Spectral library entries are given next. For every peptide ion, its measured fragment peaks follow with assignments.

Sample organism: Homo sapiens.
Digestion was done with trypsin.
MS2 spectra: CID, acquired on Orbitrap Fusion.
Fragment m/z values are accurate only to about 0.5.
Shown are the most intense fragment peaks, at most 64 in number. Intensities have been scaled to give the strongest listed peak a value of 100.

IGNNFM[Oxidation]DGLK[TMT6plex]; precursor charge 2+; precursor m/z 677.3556
668.24 ... 100 = prec-H2O++
517.76 ... 98
376.24 ... 94 = y1
645.34 ... 89
668.88 ... 74
719.44 ... 69
634.88 ... 62
776.44 ... 61
808.29 ... 60 = b7 or y5
546.30 ... 58 = y3
569.55 ... 55
706.25 ... 54
775.68 ... 53
786.02 ... 48
590.25 ... 46
710.41 ... 42
661.22 ... 41
804.63 ... 37
784.09 ... 35
848.06 ... 35
570.35 ... 34
540.66 ... 33
955.48 ... 33 = y6
693.92 ... 30
329.23 ... 29
460.18 ... 28
1198.64 ... 27
642.45 ... 27
700.30 ... 26
541.37 ... 26
497.22 ... 26
554.22 ... 24
641.25 ... 24
620.64 ... 23
737.42 ... 23
718.09 ... 23
612.07 ... 22
560.52 ... 21
711.30 ... 21
690.52 ... 21
591.21 ... 21
744.35 ... 20
536.54 ... 20
659.22 ... 20
1138.41 ... 20
610.66 ... 19
637.33 ... 19
650.55 ... 19
978.39 ... 19 = b9
646.15 ... 18
703.12 ... 18
660.08 ... 18
785.10 ... 18
731.32 ... 17
489.31 ... 17 = y2
733.51 ... 17
800.10 ... 16
505.82 ... 16
1025.41 ... 16
1137.49 ... 16
636.57 ... 16
666.13 ... 16
851.16 ... 16
763.08 ... 15
P(correct): 99%

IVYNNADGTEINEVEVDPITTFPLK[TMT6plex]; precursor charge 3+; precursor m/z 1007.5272
1209.35 ... 100 = y20++
586.37 ... 79 = y3
1135.85 ... 24
1210.04 ... 23
733.44 ... 22 = y4
587.42 ... 20 = y3 M+1
1127.10 ... 19
1043.75 ... 16 = b19++
1218.38 ... 14 = b22++
980.94 ... 14
1760.77 ... 14 = b16
834.46 ... 13 = y5
1260.76 ... 12 = y9
573.54 ... 12 = y8++
1094.08 ... 11 = b20++
935.60 ... 11 = y6
1761.78 ... 10 = b16 M+1
995.77 ... 10
734.38 ... 10 = y4 M+1
1190.58 ... 9 = b11
1145.66 ... 9 = y8
831.44 ... 8 = b15++
1323.83 ... 8
1875.87 ... 8 = b17
1876.85 ... 8 = b17 M+1
881.37 ... 8
376.24 ... 8
1261.75 ... 8 = y9 M+1
989.89 ... 8
876.40 ... 8
1126.37 ... 7
986.84 ... 7 = b18++
745.12 ... 7 = y11++
1532.59 ... 7 = b14
1200.43 ... 7
1191.65 ... 7 = b11 M+1
1073.53 ... 6
1136.74 ... 6
948.38 ... 6 = b9
1044.52 ... 6
947.39 ... 6
1146.60 ... 5 = y8 M+1
987.54 ... 5
1533.61 ... 5 = b14 M+1
1029.56 ... 5
992.48 ... 5
936.77 ... 5 = y6 M+1
1050.98 ... 5
1060.88 ... 5
1159.51 ... 5
377.16 ... 5
1144.26 ... 5
835.44 ... 5 = y5 M+1
1108.58 ... 5
1762.67 ... 4
1045.76 ... 4
1322.79 ... 4
1066.62 ... 4
832.39 ... 4
1163.38 ... 4
790.44 ... 4 = b7
981.99 ... 4
1036.99 ... 4 = y16++
585.42 ... 4
P(correct): 99%

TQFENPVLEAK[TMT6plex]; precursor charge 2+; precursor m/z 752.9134
885.59 ... 100 = y6
723.34 ... 75
447.26 ... 72 = y2
576.28 ... 56 = y3
740.79 ... 45
795.87 ... 44
732.25 ... 42
376.24 ... 40 = y1
530.27 ... 39
999.51 ... 37 = y7
689.41 ... 37 = y4
743.74 ... 36 = prec-H2O++
1058.49 ... 34 = b9
929.36 ... 30 = b8
638.18 ... 30 = y9++
867.84 ... 30
731.34 ... 28
620.18 ... 28 = b5
666.38 ... 26
1275.65 ... 26 = y9
975.35 ... 25
734.88 ... 24
724.40 ... 23
1129.44 ... 23 = b10
767.31 ... 22
644.67 ... 22
1041.47 ... 22 = b9-NH3
714.12 ... 22
744.47 ... 22
824.48 ... 21
1128.58 ... 21 = y8
932.43 ... 20
992.08 ... 19
794.34 ... 19
937.74 ... 18
739.43 ... 18
721.36 ... 18
768.19 ... 17
737.41 ... 17
758.43 ... 17
741.95 ... 17
377.14 ... 16 = b3
844.38 ... 16
746.82 ... 16
580.37 ... 15
796.98 ... 15
722.52 ... 15
941.57 ... 14
567.71 ... 14
708.75 ... 14
602.40 ... 14
848.52 ... 14
1032.47 ... 14
902.44 ... 13
973.22 ... 13
700.66 ... 13
603.28 ... 12
738.44 ... 12
730.05 ... 12
705.33 ... 12
816.42 ... 12 = b7
854.12 ... 12
1063.08 ... 12
736.01 ... 11
P(correct): 99%

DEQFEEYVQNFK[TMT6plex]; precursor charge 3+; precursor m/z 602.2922
514.39 ... 100 = y6++
376.20 ... 78 = y1
837.32 ... 66
772.71 ... 54
578.89 ... 51 = y7++
778.20 ... 49 = b6
383.25 ... 43 = y4++
374.43 ... 39
637.32 ... 36 = y3
584.34 ... 33
523.26 ... 33 = y2
941.31 ... 31 = b7
715.15 ... 31 = b11++
520.45 ... 31 = b8++
715.80 ... 29
505.86 ... 27
1040.28 ... 27 = b8
432.83 ... 25 = y5++
649.14 ... 25 = b5
716.89 ... 23
643.29 ... 22 = y8++
521.15 ... 21
593.31 ... 20
641.80 ... 20 = b10++
779.27 ... 19 = b6 M+1
570.31 ... 17
745.91 ... 17
590.92 ... 16
942.26 ... 15 = b7 M+1
319.28 ... 14 = y3++
1041.28 ... 13 = b8 M+1
596.42 ... 12 = prec-H2O+++
780.76 ... 12 = y10++
708.34 ... 11
620.29 ... 10 = y3-NH3
585.28 ... 10
748.43 ... 10 = y4-NH3
373.16 ... 9 = b3
484.84 ... 9
634.97 ... 8
375.15 ... 8
424.09 ... 8
765.38 ... 8 = y4
377.19 ... 8 = y1 M+1
701.46 ... 8
245.01 ... 7 = b2
230.10 ... 7
652.07 ... 7
638.30 ... 7 = y3 M+1
248.09 ... 6
365.81 ... 6
787.53 ... 6
524.26 ... 6 = y2 M+1
505.21 ... 6
650.15 ... 6 = b5 M+1
773.58 ... 6
262.10 ... 6 = y2++
515.44 ... 6
632.94 ... 5
672.37 ... 5
506.70 ... 5
634.03 ... 5
557.50 ... 5
537.70 ... 5
P(correct): 99%

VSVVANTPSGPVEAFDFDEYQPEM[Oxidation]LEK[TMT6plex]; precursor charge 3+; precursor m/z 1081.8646
1287.30 ... 100 = y20++
991.51 ... 93 = y6
992.48 ... 52 = y6 M+1
496.29 ... 37 = y6++
1118.16 ... 28 = y16++ or b21-H2O++
1119.52 ... 24 = y7
1287.97 ... 24
1430.41 ... 23 = y23++
1338.21 ... 20
1004.15 ... 16 = y14++
1126.83 ... 15 = b21++
654.24 ... 14 = b7-NH3
1044.76 ... 12
560.24 ... 11 = y7++
1166.13 ... 11
968.48 ... 11 = y13++
1455.59 ... 11 = b15
1108.36 ... 11 = b12
505.13 ... 10 = y2
1583.51 ... 10
1348.23 ... 10
1109.31 ... 10
954.54 ... 10
618.30 ... 10 = y3
1068.51 ... 10 = y15++
1308.50 ... 10 = b14
1582.54 ... 9
1278.73 ... 9
1434.91 ... 9 = b26++
376.22 ... 9 = y1
1054.10 ... 9 = b20-H2O++
1220.59 ... 9
1431.01 ... 9
1066.81 ... 9
1195.21 ... 8 = y18++
641.71 ... 8 = y8++
1243.47 ... 8
1395.24 ... 8
551.18 ... 8
1173.73 ... 8
1437.55 ... 8 = b15-H2O
972.50 ... 8 = b19-H2O++
1426.20 ... 7
1137.23 ... 7
1059.91 ... 7
1210.63 ... 7
1102.70 ... 7
1341.50 ... 7
1166.94 ... 7
670.27 ... 7
1070.35 ... 7
1261.01 ... 7
928.77 ... 7
671.41 ... 7
894.64 ... 7
1055.38 ... 6
1209.04 ... 6
837.41 ... 6
993.23 ... 6
1120.51 ... 6 = y7 M+1
1035.59 ... 6
765.33 ... 6 = y4
1063.49 ... 6
1016.53 ... 5
P(correct): 95%